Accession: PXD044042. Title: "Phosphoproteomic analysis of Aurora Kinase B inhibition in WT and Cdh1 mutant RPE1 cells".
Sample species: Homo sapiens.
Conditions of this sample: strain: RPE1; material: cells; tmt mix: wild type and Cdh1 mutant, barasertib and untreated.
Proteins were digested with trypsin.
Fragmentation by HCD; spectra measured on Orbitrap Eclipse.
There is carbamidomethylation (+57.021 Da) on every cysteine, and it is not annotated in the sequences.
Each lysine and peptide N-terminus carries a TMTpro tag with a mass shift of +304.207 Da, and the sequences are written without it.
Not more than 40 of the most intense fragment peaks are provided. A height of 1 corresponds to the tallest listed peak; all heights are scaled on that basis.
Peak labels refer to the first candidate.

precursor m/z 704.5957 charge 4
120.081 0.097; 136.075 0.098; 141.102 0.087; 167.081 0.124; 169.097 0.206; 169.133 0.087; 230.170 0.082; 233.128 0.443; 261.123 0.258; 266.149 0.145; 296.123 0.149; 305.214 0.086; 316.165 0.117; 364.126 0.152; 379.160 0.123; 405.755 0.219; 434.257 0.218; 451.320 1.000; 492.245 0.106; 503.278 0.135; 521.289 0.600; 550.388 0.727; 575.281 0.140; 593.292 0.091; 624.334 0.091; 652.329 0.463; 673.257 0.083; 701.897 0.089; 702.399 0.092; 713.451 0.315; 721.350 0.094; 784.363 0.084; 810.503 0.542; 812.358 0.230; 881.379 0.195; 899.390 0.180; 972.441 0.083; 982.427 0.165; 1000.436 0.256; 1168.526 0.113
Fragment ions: 451.320 y1 +K; 550.388 y2 +V; 713.451 y3 +Y; 810.503 y4 +P; 405.755 y4(2+); 434.257 b1 +E; 521.289 b2 +S; 652.329 b3 +M; 812.358 b4 +C; 899.390 b5 +S; 1000.436 b6 +T; 1168.526 b8 +PA; 701.897 y10-H3PO4(2+); 503.278 b2-H2O; 881.379 b5-H2O; 982.427 b6-H2O; 624.334 a3; 784.363 a4; 972.441 a6; 141.102 int. PA-CO; 169.097 int. PA; 233.128 int. PY-CO; 261.123 int. PY; 316.165 int. PAF; 364.126 int. PVS(ph); 120.081 imm(F); 136.075 imm(Y); 305.214 whole tag; 702.399 y10-H3PO4(2+) M+1
ID: ESMCSTPAFPVS(ph)PETPYVK
Probability: 80%
Alternatives: ESMCSTPAFPVSPET(ph)PYVK - 20%
From protein: Tensin-3 (TNS3, Q68CZ2) | Organism: Homo sapiens